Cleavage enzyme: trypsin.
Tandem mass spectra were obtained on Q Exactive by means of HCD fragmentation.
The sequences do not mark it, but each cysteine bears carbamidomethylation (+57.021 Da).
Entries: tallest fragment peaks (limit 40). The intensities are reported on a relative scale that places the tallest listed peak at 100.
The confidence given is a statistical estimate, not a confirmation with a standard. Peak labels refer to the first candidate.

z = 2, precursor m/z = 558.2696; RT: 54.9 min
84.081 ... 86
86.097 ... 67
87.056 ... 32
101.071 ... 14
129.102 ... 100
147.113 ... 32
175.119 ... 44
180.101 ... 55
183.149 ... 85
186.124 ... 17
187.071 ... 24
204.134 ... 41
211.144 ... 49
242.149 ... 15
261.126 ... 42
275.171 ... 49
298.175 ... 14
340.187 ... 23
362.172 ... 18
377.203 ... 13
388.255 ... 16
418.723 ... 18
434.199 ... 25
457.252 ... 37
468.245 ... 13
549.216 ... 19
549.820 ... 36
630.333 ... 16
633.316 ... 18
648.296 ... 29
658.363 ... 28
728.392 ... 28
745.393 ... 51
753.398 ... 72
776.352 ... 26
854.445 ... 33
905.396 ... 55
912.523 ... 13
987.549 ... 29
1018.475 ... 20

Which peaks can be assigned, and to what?
86.097 -> imm(L/I) | 101.071 -> imm(Q) | 175.119 -> y1 | 183.149 -> a2 | 211.144 -> b2 | 340.187 -> b3 | 434.199 -> y4 | 468.245 -> b4 | 648.296 -> y6 | 776.352 -> y7 | 905.396 -> y8 | 1018.475 -> y9

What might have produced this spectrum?
PLEQVDSGDR
Chance of being right: 99%